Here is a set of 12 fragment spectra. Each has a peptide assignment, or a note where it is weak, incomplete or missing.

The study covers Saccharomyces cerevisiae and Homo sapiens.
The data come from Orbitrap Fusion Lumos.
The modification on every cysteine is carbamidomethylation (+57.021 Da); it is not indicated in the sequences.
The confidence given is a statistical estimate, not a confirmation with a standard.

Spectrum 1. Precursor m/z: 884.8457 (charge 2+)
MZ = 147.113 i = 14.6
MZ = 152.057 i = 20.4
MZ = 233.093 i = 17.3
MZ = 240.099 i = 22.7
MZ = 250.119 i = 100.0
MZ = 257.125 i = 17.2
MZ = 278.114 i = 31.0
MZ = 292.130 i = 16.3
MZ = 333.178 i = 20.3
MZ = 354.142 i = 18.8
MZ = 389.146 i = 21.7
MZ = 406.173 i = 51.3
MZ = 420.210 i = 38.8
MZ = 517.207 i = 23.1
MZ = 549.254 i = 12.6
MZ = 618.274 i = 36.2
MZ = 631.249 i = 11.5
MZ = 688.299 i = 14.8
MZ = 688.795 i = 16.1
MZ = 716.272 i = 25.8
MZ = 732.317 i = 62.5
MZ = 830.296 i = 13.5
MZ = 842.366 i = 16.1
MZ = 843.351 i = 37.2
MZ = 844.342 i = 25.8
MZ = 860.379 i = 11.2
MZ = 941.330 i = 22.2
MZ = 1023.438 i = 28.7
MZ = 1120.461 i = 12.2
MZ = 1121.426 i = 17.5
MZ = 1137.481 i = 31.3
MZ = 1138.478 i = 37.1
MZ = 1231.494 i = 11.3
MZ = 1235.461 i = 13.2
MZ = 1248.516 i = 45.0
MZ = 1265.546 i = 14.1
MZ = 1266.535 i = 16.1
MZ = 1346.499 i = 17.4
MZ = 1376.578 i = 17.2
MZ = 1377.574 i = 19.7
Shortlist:
#1 NYQQNYQNS(+79.97)ESGEK - 95%
PTMs: phosphorylation on S9
Order taken from the database: N1-Y2, Y6-Q7, N8-S9, G12-E13
Annotated peaks:
mz,ion
147.113,y1
333.178,y3
420.210,y4
549.254,y5
830.296,y7
1121.426,y9
1235.461,y10
278.114,b2
406.173,b3
618.274,y6-H3PO4
732.317,y7-H3PO4
860.379,y8-H3PO4
941.330,y8-NH3
1023.438,y9-H3PO4
1137.481,y10-H3PO4
1265.546,y11-H3PO4
1346.499,y11-NH3
389.146,b3-NH3
517.207,b4-NH3
631.249,b5-NH3
250.119,a2
257.125,internal QQ
292.130,internal YQ
1138.478,y10-H3PO4 iso1
1266.535,y11-H3PO4 iso1

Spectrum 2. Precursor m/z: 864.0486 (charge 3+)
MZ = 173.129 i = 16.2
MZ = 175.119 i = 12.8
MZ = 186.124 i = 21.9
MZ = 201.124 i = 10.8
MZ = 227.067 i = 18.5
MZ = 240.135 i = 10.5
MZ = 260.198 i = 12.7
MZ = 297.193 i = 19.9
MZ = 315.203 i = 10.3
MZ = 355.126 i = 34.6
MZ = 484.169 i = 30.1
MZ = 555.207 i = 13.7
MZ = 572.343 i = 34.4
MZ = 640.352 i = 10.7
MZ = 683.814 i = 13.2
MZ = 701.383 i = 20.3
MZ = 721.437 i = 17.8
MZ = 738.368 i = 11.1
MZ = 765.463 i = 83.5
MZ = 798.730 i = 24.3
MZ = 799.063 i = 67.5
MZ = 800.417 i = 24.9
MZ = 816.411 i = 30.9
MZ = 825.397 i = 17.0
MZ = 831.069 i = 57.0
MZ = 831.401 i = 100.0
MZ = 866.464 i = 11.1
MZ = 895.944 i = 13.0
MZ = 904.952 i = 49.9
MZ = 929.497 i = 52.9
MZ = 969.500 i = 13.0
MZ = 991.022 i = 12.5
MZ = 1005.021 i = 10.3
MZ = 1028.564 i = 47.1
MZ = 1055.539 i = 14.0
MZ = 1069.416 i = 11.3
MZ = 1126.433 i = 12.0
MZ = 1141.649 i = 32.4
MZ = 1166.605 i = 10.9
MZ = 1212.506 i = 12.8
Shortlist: no confident match

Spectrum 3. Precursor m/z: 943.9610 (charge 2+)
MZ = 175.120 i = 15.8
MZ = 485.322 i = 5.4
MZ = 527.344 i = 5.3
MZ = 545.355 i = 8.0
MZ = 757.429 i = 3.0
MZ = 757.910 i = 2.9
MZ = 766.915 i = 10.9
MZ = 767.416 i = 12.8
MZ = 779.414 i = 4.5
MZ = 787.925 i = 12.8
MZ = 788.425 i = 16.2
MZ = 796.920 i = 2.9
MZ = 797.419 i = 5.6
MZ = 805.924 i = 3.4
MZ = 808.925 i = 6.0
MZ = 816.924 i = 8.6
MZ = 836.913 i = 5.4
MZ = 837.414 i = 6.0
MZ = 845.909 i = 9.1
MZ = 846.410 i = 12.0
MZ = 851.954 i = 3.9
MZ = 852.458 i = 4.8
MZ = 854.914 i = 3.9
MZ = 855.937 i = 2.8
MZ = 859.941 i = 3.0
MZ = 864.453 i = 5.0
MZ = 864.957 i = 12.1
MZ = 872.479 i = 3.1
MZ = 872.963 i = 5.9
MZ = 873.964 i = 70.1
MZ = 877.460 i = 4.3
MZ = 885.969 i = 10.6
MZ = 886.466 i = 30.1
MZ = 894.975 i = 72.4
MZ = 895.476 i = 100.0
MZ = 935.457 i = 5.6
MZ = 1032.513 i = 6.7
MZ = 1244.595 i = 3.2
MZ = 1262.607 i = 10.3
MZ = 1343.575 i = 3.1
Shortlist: none found

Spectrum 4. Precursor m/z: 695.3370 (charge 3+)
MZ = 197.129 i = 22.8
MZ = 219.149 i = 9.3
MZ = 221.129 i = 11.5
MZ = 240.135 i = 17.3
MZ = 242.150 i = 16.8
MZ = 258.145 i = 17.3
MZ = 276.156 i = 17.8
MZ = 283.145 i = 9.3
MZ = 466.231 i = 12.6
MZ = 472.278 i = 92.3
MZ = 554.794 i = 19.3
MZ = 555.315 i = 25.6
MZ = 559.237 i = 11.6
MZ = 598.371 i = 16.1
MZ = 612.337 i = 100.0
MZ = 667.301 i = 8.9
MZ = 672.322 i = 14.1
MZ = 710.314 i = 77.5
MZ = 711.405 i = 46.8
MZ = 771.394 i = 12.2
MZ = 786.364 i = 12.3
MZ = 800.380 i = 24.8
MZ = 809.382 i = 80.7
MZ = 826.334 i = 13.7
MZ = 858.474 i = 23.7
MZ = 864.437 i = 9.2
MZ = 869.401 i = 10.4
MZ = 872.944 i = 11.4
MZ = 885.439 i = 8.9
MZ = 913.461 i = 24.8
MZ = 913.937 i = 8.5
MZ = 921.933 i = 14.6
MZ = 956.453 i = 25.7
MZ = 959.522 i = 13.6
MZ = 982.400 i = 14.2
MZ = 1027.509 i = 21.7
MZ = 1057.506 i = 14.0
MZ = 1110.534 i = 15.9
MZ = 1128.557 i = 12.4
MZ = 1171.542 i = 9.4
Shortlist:
#1 AAVGEEKDINTFVGT(+79.97)PVEK - 99%
PTMs: phosphorylation on T15
Order taken from the database: A1-V3, G4-D8, G14-T15, P16-V17, E18-K19
Annotated peaks:
mz,ion
276.156,y2
472.278,y4
710.314,y6
809.382,y7
956.453,y8
1057.506,y9
1171.542,y10
921.933,y16++
242.150,b3
800.380,b8
913.461,b9
1027.509,b10
1128.557,b11
258.145,y2-H2O
555.315,y5-H3PO4
612.337,y6-H3PO4
711.405,y7-H3PO4
858.474,y8-H3PO4
959.522,y9-H3PO4
872.944,y16-H3PO4++
197.129,internal PV

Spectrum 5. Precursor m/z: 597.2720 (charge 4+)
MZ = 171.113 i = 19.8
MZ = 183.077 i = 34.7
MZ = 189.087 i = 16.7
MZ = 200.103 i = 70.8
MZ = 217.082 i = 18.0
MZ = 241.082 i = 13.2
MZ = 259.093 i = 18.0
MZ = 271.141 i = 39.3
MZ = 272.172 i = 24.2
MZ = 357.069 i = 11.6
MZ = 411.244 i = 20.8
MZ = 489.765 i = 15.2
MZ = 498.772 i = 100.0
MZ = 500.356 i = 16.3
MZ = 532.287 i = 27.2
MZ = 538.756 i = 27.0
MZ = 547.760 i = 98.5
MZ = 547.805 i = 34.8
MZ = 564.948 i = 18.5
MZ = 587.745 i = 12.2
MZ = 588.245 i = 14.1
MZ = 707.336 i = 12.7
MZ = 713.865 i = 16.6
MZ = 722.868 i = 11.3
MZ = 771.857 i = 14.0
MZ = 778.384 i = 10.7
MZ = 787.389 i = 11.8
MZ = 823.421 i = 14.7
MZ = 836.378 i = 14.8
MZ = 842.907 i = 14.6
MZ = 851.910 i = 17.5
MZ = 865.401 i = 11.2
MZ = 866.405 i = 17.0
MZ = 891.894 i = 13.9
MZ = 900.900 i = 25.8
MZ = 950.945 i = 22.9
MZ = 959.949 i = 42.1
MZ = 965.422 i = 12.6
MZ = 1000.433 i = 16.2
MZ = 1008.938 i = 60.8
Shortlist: unassigned

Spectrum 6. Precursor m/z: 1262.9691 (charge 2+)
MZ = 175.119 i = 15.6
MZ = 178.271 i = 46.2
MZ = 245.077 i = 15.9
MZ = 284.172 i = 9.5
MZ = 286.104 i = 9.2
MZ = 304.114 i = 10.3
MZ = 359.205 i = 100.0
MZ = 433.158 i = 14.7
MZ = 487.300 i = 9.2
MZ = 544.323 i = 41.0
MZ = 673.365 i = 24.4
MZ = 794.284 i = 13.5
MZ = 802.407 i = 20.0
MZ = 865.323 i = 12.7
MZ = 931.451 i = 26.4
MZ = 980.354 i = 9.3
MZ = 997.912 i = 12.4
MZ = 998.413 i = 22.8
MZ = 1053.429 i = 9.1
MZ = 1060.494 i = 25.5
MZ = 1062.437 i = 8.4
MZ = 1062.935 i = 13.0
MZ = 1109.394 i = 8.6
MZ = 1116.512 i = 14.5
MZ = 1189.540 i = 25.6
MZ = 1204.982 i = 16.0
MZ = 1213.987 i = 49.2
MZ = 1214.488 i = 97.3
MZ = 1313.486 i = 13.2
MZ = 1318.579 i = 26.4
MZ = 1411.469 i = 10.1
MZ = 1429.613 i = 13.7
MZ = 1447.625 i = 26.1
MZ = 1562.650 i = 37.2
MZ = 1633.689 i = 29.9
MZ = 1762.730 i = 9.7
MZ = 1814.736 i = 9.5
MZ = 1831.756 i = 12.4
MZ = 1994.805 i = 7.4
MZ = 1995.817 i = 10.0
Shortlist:
#1 STDEYS(+79.97)EADEEEEEEEGKPSR - 99%
PTMs: phosphorylation on S6
Order taken from the database: S1-D3, Y5-S6, P19-S20
Annotated peaks:
mz,ion
175.119,y1
359.205,y3
487.300,y4
544.323,y5
673.365,y6
802.407,y7
931.451,y8
1060.494,y9
1189.540,y10
1318.579,y11
1447.625,y12
1562.650,y13
1633.689,y14
1762.730,y15
304.114,b3
433.158,b4
1429.613,y12-H2O
1831.756,y16-H3PO4
1994.805,y17-H3PO4
997.912,y17-H3PO4++
1062.437,y18-H3PO4++
286.104,b3-H2O
794.284,b7-H3PO4
865.323,b8-H3PO4
980.354,b9-H3PO4
1109.394,b10-H3PO4
1213.987,prec-H3PO4++
245.077,internal DE
998.413,y17-H3PO4++ iso1
1062.935,y18-H3PO4++ iso1
1214.488,prec-H3PO4++ iso1
1995.817,y17-H3PO4 iso1

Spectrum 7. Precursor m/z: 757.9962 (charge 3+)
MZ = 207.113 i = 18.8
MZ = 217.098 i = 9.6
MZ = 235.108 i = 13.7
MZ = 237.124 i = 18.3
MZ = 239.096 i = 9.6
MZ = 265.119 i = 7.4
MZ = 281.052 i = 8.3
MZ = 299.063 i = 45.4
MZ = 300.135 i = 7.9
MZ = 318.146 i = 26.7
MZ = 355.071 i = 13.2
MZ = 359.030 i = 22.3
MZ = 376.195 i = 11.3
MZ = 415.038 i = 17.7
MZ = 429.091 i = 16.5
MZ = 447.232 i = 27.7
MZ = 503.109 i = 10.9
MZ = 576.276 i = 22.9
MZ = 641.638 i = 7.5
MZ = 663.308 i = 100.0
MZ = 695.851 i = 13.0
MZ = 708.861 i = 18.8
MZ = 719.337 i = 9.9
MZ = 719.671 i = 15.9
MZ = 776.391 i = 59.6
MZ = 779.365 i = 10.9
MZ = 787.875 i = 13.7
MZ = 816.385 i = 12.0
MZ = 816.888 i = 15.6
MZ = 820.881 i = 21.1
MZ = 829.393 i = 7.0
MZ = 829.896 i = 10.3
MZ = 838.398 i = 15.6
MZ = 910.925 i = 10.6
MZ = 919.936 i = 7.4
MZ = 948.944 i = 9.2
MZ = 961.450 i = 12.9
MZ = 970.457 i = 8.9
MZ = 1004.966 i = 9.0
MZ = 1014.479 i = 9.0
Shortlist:
#1 FSTYTS(+79.97)DKDENKLSEASGGR - 95%
PTMs: phosphorylation on S6
Order taken from the database: F1-S2, T3-D7, K8-K12, S17-R20
Annotated peaks:
mz,ion
376.195,y4
447.232,y5
576.276,y6
663.308,y7
776.391,y8
695.851,y13++
235.108,b2
787.875,y15-H3PO4++
838.398,y16-H3PO4++
919.936,y17-H3PO4++
970.457,y18-H3PO4++
217.098,b2-H2O
318.146,b3-H2O
207.113,a2
237.124,internal TY-CO
265.119,internal TY

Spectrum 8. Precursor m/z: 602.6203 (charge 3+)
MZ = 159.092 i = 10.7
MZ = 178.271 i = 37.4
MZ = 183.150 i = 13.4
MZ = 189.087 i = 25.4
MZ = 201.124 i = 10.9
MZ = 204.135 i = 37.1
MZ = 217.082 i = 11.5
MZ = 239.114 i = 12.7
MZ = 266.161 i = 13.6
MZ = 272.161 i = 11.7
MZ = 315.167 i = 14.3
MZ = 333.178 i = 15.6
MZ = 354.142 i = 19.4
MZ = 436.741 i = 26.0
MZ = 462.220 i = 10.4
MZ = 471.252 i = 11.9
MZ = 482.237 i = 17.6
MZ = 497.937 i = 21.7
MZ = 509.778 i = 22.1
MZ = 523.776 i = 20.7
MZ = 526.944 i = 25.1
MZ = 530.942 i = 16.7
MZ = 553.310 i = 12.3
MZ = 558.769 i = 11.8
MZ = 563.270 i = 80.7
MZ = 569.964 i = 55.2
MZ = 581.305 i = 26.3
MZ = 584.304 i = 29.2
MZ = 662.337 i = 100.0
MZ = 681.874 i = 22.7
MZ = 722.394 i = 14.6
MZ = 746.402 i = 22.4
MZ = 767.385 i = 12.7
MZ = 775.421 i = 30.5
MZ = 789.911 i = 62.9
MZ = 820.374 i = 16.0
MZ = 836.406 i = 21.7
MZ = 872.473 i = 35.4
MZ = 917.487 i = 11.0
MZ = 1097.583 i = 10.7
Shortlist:
#1 SEHKVWS(+79.97)PLVTEEGK - 99%
PTMs: phosphorylation on S7
Order taken from the database: S1-E2, G14-K15
Annotated peaks:
mz,ion
204.135,y2
333.178,y3
462.220,y4
563.270,y5
662.337,y6
775.421,y7
872.473,y8
436.741,y8++
217.082,b2
354.142,b3
482.237,b4
581.305,b5
767.385,b6
315.167,y3-H2O
471.252,y9-H3PO4++
746.402,y13-H3PO4++
836.406,b7-H3PO4
523.776,b9-H3PO4++
189.087,a2
553.310,a5
569.964,prec-H3PO4+++
201.124,internal VT
266.161,internal HK
159.092,imm W

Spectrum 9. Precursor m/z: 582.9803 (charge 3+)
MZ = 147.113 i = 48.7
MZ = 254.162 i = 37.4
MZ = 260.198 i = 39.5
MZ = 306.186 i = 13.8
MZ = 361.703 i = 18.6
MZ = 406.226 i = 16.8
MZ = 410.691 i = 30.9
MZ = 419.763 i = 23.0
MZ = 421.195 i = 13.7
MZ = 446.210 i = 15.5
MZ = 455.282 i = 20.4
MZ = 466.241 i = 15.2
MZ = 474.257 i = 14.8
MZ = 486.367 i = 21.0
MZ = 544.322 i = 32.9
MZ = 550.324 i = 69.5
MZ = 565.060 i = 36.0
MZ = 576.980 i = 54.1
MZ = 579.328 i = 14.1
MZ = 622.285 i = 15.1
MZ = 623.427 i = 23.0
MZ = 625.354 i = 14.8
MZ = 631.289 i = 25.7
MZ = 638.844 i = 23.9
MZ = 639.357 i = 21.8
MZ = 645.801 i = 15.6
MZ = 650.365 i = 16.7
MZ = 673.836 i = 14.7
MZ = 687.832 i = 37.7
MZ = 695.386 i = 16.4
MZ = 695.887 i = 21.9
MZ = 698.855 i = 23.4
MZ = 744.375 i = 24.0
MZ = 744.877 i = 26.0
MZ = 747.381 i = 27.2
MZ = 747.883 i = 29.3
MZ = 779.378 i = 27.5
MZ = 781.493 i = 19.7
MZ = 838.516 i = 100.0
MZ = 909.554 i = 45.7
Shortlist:
#1 KRDS(+79.97)LGTAGSAHLIIK - 95%
PTMs: phosphorylation on S4
Order taken from the database: K1-T7, S10-A11
Annotated peaks:
mz,ion
147.113,y1
260.198,y2
486.367,y4
623.427,y5
781.493,y7
838.516,y8
419.763,y8++
909.554,y9
455.282,y9++
631.289,b12++
687.832,b13++
744.375,b14++
639.357,b6-H3PO4
410.691,b7-H2O++
406.226,b8-H3PO4++
446.210,b8-H2O++
622.285,b12-H2O++
638.844,b13-H3PO4++
695.386,b14-H3PO4++
550.324,prec-H3PO4+++
576.980,prec-H2O+++
695.887,b14-H3PO4++ iso1
744.877,b14++ iso1

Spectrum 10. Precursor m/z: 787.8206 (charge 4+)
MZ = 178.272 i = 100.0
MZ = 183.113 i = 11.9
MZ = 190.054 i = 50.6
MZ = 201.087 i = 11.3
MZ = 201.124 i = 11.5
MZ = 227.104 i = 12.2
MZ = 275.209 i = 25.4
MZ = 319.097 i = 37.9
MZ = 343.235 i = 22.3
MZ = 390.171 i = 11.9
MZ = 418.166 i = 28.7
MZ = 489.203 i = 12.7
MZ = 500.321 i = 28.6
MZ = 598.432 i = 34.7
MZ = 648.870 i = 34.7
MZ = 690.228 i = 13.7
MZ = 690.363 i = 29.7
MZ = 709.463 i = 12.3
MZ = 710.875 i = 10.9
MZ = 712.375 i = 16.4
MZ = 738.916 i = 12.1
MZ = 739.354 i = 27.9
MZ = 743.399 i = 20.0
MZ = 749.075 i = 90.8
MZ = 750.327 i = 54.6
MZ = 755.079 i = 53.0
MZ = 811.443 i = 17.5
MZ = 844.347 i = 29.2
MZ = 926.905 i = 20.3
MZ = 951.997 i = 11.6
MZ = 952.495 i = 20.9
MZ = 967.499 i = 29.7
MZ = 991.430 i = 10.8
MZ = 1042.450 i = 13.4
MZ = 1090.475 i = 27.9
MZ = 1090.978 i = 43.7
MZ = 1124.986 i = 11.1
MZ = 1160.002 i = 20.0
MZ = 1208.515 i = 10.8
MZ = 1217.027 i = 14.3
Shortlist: unassigned

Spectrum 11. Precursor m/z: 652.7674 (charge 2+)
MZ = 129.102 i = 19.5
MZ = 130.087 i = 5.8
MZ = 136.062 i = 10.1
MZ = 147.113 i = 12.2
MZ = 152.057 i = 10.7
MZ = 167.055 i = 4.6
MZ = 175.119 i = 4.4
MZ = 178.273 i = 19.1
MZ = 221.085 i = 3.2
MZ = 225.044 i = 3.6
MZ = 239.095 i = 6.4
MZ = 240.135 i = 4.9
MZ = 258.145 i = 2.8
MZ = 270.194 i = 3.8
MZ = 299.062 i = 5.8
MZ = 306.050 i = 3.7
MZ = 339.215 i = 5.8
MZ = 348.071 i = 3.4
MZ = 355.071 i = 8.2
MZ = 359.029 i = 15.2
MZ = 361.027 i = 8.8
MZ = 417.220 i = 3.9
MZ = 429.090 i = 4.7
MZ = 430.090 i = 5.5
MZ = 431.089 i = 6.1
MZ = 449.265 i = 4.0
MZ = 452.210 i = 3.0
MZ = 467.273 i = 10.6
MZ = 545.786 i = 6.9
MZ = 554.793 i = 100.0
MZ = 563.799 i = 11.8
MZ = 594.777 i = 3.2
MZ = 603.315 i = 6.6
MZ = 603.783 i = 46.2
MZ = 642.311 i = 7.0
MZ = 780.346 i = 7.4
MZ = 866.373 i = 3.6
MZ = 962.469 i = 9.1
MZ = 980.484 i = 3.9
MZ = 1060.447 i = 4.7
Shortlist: not identified

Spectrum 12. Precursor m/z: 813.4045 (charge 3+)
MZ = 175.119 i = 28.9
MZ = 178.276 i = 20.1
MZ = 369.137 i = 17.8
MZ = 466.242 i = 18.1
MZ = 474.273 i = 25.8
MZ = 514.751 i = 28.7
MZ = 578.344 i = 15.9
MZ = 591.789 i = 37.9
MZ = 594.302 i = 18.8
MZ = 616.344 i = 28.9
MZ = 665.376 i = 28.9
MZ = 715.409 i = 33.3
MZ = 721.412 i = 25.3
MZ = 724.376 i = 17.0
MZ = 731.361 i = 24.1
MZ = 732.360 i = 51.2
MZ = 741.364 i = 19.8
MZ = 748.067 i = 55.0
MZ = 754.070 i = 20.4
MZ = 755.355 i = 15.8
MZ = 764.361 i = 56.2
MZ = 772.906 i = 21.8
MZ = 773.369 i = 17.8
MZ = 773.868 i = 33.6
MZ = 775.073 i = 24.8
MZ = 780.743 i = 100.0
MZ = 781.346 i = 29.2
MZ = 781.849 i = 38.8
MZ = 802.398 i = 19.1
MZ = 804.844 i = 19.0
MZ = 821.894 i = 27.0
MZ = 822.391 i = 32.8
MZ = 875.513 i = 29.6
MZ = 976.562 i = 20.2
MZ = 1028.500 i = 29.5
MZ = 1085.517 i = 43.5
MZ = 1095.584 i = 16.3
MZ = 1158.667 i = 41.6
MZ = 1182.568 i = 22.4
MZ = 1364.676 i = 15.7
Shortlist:
#1 RQPPVSPLTLS(+79.97)PGPEAHQGFSR - 98%
PTMs: phosphorylation on S11
Order taken from the database: R1-V5, P7-L8, L10-S11, P14-E15, G19-S21
Annotated peaks:
mz,ion
175.119,y1
466.242,y4
594.302,y5
731.361,y6
802.398,y7
1028.500,y9
514.751,y9++
1085.517,y10
1182.568,y11
591.789,y11++
578.344,b5
665.376,b6
875.513,b8
976.562,b9
1364.676,y13-H3PO4
1158.667,b11-H3PO4
780.743,prec-H3PO4+++